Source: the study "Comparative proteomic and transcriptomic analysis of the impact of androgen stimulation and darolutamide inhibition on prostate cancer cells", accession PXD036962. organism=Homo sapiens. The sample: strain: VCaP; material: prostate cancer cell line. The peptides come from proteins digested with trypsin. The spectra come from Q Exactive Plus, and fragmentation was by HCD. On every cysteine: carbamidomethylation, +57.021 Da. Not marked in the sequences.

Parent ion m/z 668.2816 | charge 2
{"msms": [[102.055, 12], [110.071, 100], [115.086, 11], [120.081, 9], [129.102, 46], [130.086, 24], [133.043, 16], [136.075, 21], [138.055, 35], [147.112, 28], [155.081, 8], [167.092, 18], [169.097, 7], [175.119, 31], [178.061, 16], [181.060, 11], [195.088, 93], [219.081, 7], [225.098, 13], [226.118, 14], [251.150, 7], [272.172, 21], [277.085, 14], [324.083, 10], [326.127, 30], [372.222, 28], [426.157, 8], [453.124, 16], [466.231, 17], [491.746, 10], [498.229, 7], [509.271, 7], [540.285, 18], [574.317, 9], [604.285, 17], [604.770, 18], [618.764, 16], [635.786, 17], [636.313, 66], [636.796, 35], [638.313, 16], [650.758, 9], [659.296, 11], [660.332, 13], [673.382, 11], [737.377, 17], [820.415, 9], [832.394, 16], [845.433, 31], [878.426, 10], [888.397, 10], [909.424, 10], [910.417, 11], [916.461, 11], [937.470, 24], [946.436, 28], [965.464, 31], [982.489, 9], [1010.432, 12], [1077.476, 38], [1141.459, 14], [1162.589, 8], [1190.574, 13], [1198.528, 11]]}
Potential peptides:
- GHMNYEGPGM[+15.9949]AR (0.90)
Formula: C54H82N18O18S2 | Monoisotopic mass: 1334.5496 Da | Source protein: Serine/threonine-protein kinase WNK1 (WNK1, Q9H4A3) | Position in protein: 2272-2283 | Protein's organism: Homo sapiens | Order not fixed by the main ion series: G1-H2, N4-E6, G7-A11
What each peak is: 102.055 E immonium, 110.071 H immonium, 136.075 Y immonium, 167.092 a2, 175.119 y1, 195.088 b2, 326.127 b3, 540.285 y6-CH4SO, 604.285 y6, 832.394 y8-CH4SO, 946.436 y9-CH4SO, 1010.432 y9, 1077.476 y10-CH4SO, 1141.459 y10